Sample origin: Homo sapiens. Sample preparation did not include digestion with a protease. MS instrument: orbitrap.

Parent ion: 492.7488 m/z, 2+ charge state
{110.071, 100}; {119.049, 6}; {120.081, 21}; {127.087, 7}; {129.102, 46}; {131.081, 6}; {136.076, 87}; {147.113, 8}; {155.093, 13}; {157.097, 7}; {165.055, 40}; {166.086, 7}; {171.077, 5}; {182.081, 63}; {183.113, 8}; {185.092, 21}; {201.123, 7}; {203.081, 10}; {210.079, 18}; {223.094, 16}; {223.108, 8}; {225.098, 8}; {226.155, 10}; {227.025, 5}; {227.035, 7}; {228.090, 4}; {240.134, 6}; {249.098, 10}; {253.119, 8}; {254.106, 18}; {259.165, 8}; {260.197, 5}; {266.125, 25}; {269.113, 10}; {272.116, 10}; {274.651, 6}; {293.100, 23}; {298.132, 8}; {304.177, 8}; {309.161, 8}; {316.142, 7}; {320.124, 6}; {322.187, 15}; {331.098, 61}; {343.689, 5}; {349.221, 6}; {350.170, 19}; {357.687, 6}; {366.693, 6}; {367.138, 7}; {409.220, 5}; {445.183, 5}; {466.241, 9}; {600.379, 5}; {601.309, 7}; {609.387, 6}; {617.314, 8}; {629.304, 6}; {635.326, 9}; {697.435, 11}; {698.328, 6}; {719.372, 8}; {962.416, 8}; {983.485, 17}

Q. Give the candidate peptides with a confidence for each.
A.
#1 HQKGPSPSF (prob. 99%)

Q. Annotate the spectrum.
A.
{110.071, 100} imm(H); {119.049, 6} unknown; {120.081, 21} imm(F); {127.087, 7} unknown; {129.102, 46} unknown; {131.081, 6} unknown; {136.076, 87} unknown; {147.113, 8} unknown; {155.093, 13} unknown; {157.097, 7} unknown; {165.055, 40} unknown; {166.086, 7} y1; {171.077, 5} unknown; {182.081, 63} unknown; {183.113, 8} unknown; {185.092, 21} unknown; {201.123, 7} unknown; {203.081, 10} unknown; {210.079, 18} unknown; {223.094, 16} unknown; {223.108, 8} unknown; {225.098, 8} unknown; {226.155, 10} unknown; {227.025, 5} unknown; {227.035, 7} unknown; {228.090, 4} unknown; {240.134, 6} unknown; {249.098, 10} b2-NH3; {253.119, 8} y2; {254.106, 18} unknown; {259.165, 8} unknown; {260.197, 5} unknown; {266.125, 25} b2; {269.113, 10} unknown; {272.116, 10} unknown; {274.651, 6} b5^2; {293.100, 23} unknown; {298.132, 8} unknown; {304.177, 8} unknown; {309.161, 8} b6-H2O^2; {316.142, 7} unknown; {320.124, 6} unknown; {322.187, 15} unknown; {331.098, 61} unknown; {343.689, 5} unknown; {349.221, 6} unknown; {350.170, 19} y3; {357.687, 6} b7-H2O^2; {366.693, 6} b7^2; {367.138, 7} unknown; {409.220, 5} unknown; {445.183, 5} unknown; {466.241, 9} unknown; {600.379, 5} unknown; {601.309, 7} unknown; {609.387, 6} unknown; {617.314, 8} b6-H2O; {629.304, 6} unknown; {635.326, 9} b6; {697.435, 11} unknown; {698.328, 6} unknown; {719.372, 8} y7; {962.416, 8} unknown; {983.485, 17} unknown
Probably co-isolated: ALHSGYSSY, 2+, precursor 492.72. Ions: y1 182.081, y2 269.113, b3 322.187, b4 409.220, b5 466.241, b6 629.304